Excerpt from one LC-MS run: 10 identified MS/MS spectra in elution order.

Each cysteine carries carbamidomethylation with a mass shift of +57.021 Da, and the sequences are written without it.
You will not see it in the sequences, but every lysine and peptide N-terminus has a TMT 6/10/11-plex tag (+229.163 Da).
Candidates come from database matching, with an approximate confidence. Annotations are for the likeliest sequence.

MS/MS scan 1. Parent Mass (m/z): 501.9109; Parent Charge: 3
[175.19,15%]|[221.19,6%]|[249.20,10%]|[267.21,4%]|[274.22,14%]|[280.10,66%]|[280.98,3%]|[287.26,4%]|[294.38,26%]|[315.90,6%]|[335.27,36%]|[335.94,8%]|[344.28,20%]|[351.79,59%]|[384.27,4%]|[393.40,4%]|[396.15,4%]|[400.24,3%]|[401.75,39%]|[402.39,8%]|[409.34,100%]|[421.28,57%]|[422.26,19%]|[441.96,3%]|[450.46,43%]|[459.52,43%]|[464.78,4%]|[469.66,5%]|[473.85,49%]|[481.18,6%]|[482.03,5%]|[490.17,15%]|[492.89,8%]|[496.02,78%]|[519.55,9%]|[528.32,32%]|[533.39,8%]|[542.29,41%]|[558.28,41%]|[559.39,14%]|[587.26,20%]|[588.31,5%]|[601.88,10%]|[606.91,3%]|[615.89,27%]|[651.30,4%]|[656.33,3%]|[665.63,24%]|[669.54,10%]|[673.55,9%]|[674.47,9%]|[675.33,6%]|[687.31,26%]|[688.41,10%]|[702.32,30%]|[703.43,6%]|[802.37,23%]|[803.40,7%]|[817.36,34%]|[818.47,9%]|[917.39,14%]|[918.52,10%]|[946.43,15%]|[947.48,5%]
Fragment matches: 175.19: y1 | 274.22: y2 | 421.28: y3 | 558.28: y4 | 687.31: y5 | 344.28: y5(2+) | 802.37: y6 | 401.75: y6(2+) | 917.39: y7 | 459.52: y7(2+) | 287.26: b1 | 587.26: b3 | 294.38: b3(2+) | 702.32: b4 | 351.79: b4(2+) | 817.36: b5 | 409.34: b5(2+) | 946.43: b6 | 473.85: b6(2+) | 542.29: b7(2+) | 615.89: b8(2+) | 665.63: b9(2+) | 464.78: b6-18(2+) | 533.39: b7-18(2+) | 606.91: b8-18(2+) | 656.33: b9-18(2+) | 496.02: precursor-18(3+) | 559.39: y4+i | 588.31: b3+i | 688.41: y5+i | 703.43: b4+i | 803.40: y6+i | 818.47: b5+i | 918.52: y7+i | 947.48: b6+i
Proposed sequence: GYHDDEHFVR (firm)
Chemical formula: C64[13C]4H95N18[15N]O20; Source protein: Poly polymerase and DNA-ligase zn-finger region family protein (PAPYR_144, A0ABQ8UUZ7); Location: 210-219; Measured neutral mass: 1502.711 Da

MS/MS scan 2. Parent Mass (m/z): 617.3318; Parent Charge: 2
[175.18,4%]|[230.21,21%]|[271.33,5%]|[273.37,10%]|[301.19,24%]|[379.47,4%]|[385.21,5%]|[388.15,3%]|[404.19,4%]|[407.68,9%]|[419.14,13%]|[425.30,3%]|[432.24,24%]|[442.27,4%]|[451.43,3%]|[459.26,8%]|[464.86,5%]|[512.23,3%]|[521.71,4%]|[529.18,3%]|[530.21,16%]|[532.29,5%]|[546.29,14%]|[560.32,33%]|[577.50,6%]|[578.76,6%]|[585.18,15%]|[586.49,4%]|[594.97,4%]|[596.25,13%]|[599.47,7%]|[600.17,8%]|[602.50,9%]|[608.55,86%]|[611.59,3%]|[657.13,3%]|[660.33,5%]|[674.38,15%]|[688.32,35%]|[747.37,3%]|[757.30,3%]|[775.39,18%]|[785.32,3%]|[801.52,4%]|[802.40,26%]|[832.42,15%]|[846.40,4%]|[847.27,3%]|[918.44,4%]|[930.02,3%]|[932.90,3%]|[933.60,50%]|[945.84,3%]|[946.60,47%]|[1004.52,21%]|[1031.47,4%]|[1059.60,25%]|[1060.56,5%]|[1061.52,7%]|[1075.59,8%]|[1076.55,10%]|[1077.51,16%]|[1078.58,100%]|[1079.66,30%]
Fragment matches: 175.18: y1 | 459.26: y4 | 230.21: y4(2+) | 546.29: y5 | 674.38: y6 | 802.40: y7 | 933.60: y8 | 301.19: b1 | 432.24: b2 | 560.32: b3 | 688.32: b4 | 775.39: b5 | 832.42: b6 | 946.60: b7 | 1059.60: b8 | 385.21: y3-17 | 442.27: y4-17 | 529.18: y5-17 | 785.32: y7-17 | 757.30: b5-18 | 404.19: a2 | 532.29: a3 | 660.33: a4 | 747.37: a5 | 918.44: a7 | 608.55: precursor-18(2+) | 1060.56: b8+i
Proposed sequence: AMQQSGNLR (firm)
Chemical formula: C47[13C]4H89N16[15N]O16S; Source protein: 26S proteasome non-ATPase regulatory subunit 1 B (PAPYR_5633, A0ABQ8UL47); Location: 174-182; Measured neutral mass: 1232.649 Da

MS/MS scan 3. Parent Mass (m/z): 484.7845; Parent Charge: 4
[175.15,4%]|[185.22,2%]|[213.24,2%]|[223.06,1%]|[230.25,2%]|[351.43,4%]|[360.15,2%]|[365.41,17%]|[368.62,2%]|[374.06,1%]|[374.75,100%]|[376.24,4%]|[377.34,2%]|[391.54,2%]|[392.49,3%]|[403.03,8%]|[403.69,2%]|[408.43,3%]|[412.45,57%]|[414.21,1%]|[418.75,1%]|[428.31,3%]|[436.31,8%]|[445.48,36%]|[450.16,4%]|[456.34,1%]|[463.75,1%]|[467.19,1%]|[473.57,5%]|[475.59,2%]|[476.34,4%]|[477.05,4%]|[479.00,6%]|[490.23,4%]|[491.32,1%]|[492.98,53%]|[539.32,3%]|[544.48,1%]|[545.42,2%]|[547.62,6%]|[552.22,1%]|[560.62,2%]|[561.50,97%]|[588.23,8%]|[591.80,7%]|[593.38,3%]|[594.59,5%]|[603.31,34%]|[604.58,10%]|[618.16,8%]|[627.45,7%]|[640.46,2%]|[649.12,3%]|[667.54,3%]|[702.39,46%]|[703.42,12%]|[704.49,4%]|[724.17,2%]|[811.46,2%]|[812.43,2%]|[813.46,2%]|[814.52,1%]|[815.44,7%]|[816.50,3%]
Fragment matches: 175.15: y1 | 490.23: y3 | 603.31: y4 | 702.39: y5 | 815.44: y6 | 408.43: y6(2+) | 492.98: b6(2+) | 561.50: b7(2+) | 374.75: b7(3+) | 412.45: b8(3+) | 667.54: b9(2+) | 445.48: b9(3+) | 724.17: b10(2+) | 588.23: b12(3+) | 491.32: y3+i | 703.42: y5+i | 816.50: y6+i
Proposed sequence: GGKPGEHIVLWER (firm)
Chemical formula: C83[13C]8H144N22[15N]2O22; Source protein: Microtubule-associated protein (PAPYR_2666, A0ABQ8UT06); Location: 1341-1353; Measured neutral mass: 1935.109 Da

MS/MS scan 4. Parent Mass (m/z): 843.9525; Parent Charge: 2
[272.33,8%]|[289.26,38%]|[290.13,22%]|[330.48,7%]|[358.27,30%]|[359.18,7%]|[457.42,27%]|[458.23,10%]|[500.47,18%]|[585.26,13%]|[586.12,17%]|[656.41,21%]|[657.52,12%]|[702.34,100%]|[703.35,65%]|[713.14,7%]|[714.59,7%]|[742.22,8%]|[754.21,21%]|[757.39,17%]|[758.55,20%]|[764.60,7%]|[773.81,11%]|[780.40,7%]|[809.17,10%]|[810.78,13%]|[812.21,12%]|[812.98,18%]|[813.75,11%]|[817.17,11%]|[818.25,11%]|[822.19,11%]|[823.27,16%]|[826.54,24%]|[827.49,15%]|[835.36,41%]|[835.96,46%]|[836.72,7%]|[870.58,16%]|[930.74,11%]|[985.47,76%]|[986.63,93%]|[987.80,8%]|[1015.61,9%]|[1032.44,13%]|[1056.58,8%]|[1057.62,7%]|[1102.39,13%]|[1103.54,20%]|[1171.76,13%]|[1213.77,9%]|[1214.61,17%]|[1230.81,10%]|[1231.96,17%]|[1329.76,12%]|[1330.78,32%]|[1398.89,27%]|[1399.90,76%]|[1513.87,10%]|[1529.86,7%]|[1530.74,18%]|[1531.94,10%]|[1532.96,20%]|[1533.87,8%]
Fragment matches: 289.26: y2 | 702.34: y6 | 817.17: y7 | 930.74: y8 | 1102.39: y10 | 1230.81: y11 | 1329.76: y12 | 358.27: b1 | 457.42: b2 | 585.26: b3 | 656.41: b4 | 757.39: b5 | 870.58: b6 | 985.47: b7 | 1056.58: b8 | 1398.89: b11 | 330.48: a1 | 835.36: precursor-18(2+) | 359.18: b1+i | 458.23: b2+i | 657.52: b4+i
Proposed sequence: QVQATLDANLDNR (firm)
Chemical formula: C67[13C]4H120N21[15N]O25; Source protein: Dynein-1-alpha heavy chain (PAPYR_6141, A0ABQ8UIC2); Location: 2651-2663; Measured neutral mass: 1685.890 Da

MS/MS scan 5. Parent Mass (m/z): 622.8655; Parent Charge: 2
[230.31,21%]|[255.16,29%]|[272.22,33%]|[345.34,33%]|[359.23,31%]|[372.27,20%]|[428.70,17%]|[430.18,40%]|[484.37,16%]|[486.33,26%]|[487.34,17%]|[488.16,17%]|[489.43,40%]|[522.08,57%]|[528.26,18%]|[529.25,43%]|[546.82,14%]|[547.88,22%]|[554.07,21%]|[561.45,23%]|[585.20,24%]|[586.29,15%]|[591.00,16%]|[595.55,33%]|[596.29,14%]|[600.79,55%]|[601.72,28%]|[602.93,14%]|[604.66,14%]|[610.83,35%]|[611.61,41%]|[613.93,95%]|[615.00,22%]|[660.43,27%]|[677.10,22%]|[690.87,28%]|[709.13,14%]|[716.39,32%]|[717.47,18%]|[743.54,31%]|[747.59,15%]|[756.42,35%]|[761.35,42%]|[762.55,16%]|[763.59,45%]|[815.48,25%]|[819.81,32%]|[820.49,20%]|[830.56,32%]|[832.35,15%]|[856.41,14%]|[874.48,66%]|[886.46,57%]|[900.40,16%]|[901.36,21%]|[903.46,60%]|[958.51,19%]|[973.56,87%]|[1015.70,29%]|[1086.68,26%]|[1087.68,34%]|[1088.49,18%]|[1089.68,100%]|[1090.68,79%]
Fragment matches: 272.22: y2 | 484.37: y4 | 716.39: y6 | 815.48: y7 | 886.46: y8 | 359.23: b1 | 430.18: b2 | 529.25: b3 | 660.43: b4 | 761.35: b5 | 874.48: b6 | 973.56: b7 | 255.16: y2-17 | 856.41: b6-18 | 613.93: precursor-18(2+) | 717.47: y6+i | 762.55: b5+i
Proposed sequence: EAVMTLVPR (firm)
Chemical formula: C52[13C]4H98N13[15N]O15S; Source protein: ATP-dependent rRNA helicase RRP3 (PAPYR_2533, A0ABQ8URX5); Location: 469-477; Measured neutral mass: 1243.716 Da

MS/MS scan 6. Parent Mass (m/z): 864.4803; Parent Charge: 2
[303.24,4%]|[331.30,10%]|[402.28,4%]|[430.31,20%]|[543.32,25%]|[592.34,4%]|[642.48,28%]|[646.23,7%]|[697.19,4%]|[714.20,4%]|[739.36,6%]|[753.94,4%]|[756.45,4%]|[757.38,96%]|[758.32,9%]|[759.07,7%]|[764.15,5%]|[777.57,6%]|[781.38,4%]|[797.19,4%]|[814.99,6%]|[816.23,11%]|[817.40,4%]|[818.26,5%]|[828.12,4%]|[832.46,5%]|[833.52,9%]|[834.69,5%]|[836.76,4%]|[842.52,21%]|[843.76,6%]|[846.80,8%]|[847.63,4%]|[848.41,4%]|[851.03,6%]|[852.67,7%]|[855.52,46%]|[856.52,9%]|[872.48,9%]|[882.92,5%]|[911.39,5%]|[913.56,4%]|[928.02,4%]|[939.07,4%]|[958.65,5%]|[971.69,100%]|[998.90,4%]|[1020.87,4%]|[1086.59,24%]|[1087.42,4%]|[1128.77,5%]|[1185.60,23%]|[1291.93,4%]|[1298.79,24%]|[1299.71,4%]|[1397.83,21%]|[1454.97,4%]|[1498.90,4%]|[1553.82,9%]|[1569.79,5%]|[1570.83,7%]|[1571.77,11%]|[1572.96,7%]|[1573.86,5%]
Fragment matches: 872.48: y7 | 971.69: y8 | 1086.59: y9 | 1185.60: y10 | 1298.79: y11 | 1397.83: y12 | 331.30: b1 | 430.31: b2 | 543.32: b3 | 642.48: b4 | 757.38: b5 | 913.56: b7 | 1128.77: b9 | 1553.82: b12 | 303.24: a1 | 402.28: a2 | 855.52: precursor-18(2+) | 758.32: b5+i | 1087.42: y9+i | 1299.71: y11+i
Proposed sequence: TVLVDVGTNYYVR (firm)
Chemical formula: C76[13C]4H127N18[15N]O23; Source protein: Band 7/Mec-2 family protein (PAPYR_6791, A0ABQ8UGX3); Location: 15-27; Measured neutral mass: 1726.946 Da

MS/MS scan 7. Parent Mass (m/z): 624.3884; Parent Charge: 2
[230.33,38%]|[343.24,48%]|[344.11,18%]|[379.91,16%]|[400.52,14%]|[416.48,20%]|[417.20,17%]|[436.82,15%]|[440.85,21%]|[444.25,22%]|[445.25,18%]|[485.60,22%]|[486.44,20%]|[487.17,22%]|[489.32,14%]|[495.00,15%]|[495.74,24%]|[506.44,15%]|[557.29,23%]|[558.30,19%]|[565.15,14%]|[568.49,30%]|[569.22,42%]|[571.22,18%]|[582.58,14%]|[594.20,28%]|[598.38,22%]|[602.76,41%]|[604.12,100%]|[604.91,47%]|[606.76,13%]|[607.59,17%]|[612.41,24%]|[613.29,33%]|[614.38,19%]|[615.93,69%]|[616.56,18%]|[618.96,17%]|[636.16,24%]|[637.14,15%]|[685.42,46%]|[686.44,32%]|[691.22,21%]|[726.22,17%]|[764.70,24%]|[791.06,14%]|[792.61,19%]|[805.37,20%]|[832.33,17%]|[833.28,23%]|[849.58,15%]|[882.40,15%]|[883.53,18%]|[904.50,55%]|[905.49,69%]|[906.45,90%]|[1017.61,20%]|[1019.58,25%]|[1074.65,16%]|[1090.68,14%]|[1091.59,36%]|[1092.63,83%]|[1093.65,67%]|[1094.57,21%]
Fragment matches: 691.22: y6 | 905.49: y8 | 343.24: b1 | 444.25: b2 | 557.29: b3 | 685.42: b4 | 832.33: b5 | 416.48: a2 or y4
Proposed sequence: LTIQFAIGR (good)
Chemical formula: C55[13C]4H99N14[15N]O14; Source protein: COP9 signalosome complex subunit 7b (PAPYR_3874, A0ABQ8ULT3); Location: 150-158; Measured neutral mass: 1246.762 Da

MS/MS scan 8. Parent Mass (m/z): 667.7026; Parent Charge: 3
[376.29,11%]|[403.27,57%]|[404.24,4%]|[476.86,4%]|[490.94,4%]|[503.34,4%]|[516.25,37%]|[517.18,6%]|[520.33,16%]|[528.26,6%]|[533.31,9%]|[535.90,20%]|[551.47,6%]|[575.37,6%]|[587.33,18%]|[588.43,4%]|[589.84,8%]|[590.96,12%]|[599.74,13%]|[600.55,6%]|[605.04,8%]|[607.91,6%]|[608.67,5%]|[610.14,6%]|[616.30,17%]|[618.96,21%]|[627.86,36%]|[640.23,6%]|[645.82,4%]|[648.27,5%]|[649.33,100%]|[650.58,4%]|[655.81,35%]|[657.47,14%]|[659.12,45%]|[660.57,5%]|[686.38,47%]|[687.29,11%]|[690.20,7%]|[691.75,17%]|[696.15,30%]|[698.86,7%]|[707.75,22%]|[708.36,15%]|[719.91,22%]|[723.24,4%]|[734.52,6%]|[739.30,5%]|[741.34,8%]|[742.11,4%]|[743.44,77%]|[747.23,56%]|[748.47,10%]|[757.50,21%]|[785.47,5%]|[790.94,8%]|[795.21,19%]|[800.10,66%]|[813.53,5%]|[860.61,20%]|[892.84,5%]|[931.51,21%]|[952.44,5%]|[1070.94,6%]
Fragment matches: 403.27: y3 | 516.25: y4 | 587.33: y5 | 686.38: y6 | 785.47: y7 | 535.90: y10(2+) | 627.86: y12(2+) | 616.30: b4 | 931.51: b7 | 707.75: b12(2+) | 743.44: b13(2+) | 800.10: b14(2+) | 618.96: y12-18(2+) | 649.33: b11-18(2+) | 698.86: b12-18(2+) | 790.94: b14-18(2+) | 404.24: y3+i | 517.18: y4+i | 588.43: y5+i | 687.29: y6+i
Proposed sequence: AALMMPSPSTVVAIPMR (firm)
Chemical formula: C85[13C]4H154N21[15N]O23S3; Source protein: Uncharacterized protein (PAPYR_10557, A0ABQ8UBB2); Location: 8-24; Measured neutral mass: 2000.086 Da

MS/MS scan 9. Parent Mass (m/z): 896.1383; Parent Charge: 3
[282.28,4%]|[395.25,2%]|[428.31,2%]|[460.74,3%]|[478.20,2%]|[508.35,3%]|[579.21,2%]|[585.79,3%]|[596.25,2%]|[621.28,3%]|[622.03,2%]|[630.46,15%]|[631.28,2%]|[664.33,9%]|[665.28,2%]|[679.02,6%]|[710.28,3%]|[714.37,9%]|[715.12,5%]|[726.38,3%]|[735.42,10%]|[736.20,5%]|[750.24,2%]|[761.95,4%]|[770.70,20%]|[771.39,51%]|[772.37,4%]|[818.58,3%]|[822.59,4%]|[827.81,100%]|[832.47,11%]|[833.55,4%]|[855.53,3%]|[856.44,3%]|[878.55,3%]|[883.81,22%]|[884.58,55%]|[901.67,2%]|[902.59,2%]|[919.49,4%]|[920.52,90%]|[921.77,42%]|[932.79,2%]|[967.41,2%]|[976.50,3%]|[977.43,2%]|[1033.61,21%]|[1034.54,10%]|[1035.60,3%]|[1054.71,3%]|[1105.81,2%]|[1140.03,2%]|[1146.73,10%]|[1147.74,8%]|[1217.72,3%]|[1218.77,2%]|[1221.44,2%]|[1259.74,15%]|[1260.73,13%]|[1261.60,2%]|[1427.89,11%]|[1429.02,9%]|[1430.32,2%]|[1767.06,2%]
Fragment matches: 478.20: y4 | 579.21: y5 | 710.28: y6 | 920.52: y8 | 1033.61: y9 | 1146.73: y10 | 1217.72: y11 | 1427.89: y13 | 714.37: y13(2+) | 664.33: b4 | 832.47: b6 | 919.49: b7 | 976.50: b8 | 1259.74: b11 | 630.46: b11(2+) | 679.02: b12(2+) | 735.42: b13(2+) | 771.39: b14(2+) | 827.81: b15(2+) | 1767.06: b16 | 932.79: b17(2+) | 1054.71: b19(2+) | 726.38: b13-18(2+) | 761.95: b14-18(2+) | 818.58: b15-18(2+) | 665.28: b4+i | 833.55: b6+i | 977.43: b8+i | 1034.54: y9+i | 1147.74: y10+i | 1218.77: y11+i | 1260.73: b11+i | 1429.02: y13+i
Proposed sequence: AFTDPASGPDAPLALLPIMTSSER (firm)
Chemical formula: C116[13C]4H193N28[15N]O38S; Source protein: Linear gramicidin synthase subunit C (PAPYR_2616, A0ABQ8UQN4); Location: 7287-7310; Measured neutral mass: 2685.393 Da

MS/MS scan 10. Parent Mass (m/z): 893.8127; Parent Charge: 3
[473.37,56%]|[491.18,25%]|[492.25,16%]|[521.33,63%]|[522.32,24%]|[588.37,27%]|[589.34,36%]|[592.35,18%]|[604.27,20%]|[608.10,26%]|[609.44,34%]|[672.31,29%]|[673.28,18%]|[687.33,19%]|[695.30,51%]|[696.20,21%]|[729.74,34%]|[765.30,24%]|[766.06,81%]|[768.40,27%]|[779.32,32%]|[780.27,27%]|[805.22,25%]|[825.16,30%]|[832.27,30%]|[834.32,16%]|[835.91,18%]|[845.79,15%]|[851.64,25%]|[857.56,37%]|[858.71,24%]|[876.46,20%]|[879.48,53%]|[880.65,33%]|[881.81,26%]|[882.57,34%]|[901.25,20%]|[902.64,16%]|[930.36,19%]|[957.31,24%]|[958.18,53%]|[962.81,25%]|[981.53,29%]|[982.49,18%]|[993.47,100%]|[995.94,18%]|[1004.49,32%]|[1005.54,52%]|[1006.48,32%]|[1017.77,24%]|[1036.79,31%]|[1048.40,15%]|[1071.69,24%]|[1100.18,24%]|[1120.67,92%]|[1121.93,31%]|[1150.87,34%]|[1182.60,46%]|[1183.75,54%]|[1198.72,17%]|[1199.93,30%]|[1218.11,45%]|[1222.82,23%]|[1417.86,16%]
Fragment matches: 521.33: y5 | 608.10: y6 | 695.30: y7 | 879.48: y9 | 779.32: b5 | 1005.54: b7 | 1120.67: b8 | 765.30: b12(2+) | 851.64: b14(2+) | 901.25: b15(2+) | 993.47: b17(2+) | 1036.79: b18(2+) | 1182.60: b21(2+) | 1218.11: b22(2+) | 522.32: y5+i | 696.20: y7+i | 880.65: y9+i | 1006.48: b7+i
Proposed sequence: VSESFLLDPAQIDGVIASSGFAAR (good)
Chemical formula: C117[13C]4H192N29[15N]O38; Source protein: Dynein heavy chain 5 (PAPYR_5946, A0ABQ8UM14); Location: 50-73; Measured neutral mass: 2678.416 Da

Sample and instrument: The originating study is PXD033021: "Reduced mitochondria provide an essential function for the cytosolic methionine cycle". Species of origin: Paratrimastix pyriformis. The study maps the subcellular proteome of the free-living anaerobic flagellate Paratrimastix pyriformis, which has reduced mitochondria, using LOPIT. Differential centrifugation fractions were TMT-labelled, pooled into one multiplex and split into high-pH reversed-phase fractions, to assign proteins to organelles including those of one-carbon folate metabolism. The sample: material: cells; tmt channels: differential centrifugation subcellular fractions (LOPIT). The digest was prepared with trypsin. Data were collected with CID fragmentation on Orbitrap Fusion. Fragment masses are of low resolution, good to about 0.5 m/z.